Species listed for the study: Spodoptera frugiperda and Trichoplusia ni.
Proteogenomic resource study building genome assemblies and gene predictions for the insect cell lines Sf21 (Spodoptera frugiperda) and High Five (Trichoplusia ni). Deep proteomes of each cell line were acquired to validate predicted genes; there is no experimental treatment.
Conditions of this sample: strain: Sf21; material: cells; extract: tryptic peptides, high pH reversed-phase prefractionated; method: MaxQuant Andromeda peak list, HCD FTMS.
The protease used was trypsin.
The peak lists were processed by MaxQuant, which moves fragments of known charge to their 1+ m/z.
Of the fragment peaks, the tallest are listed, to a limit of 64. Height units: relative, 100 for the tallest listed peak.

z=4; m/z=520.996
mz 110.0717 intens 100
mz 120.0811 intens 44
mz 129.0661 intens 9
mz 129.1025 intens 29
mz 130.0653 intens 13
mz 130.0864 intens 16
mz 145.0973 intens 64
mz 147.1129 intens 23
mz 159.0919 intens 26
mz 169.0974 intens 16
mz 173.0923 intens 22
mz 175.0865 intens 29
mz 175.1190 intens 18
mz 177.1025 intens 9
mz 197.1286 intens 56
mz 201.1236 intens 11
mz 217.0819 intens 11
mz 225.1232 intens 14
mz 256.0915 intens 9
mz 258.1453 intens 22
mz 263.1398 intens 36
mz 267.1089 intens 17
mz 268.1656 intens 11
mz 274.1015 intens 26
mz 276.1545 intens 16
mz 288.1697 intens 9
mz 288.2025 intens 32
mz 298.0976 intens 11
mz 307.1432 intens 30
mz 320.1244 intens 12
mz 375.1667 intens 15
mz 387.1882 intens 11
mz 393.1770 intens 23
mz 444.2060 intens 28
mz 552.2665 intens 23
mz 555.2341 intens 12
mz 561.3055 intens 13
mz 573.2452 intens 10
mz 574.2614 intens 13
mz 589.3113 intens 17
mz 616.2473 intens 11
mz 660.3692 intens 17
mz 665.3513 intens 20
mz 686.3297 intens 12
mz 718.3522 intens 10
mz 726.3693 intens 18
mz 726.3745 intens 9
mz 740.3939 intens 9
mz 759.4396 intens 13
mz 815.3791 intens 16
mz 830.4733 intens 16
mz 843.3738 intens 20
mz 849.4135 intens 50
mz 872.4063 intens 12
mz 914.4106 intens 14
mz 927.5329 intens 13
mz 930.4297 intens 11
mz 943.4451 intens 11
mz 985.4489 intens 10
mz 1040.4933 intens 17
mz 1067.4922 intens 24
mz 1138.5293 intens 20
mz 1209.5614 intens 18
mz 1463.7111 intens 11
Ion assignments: 147.11 = y1 | 307.14 = y2 | 444.21 = y3 | 573.25 = y4 | 686.33 = y5 | 872.41 = y6 | 943.45 = y7 | 225.12 = b2 | 589.31 = b6 | 718.35 = b7 | 930.43 = b9 | 1067.49 = b10 | 1138.53 = b11 | 1209.56 = b12 | 129.10 = y1-H2O | 130.09 = y1-NH3 | 555.23 = y4-H2O | 197.13 = a2 | 110.07 = Imm-H | 159.09 = Imm-W
Sequence: [-17.0265]-QLGGLHEPDHAAWLEHC[+57.0215]K (confidence 99%)
Molecular formula: C92H133N27O27S
Calculated monoisotopic mass: 2079.9585 Da
Intensity explained: 37%
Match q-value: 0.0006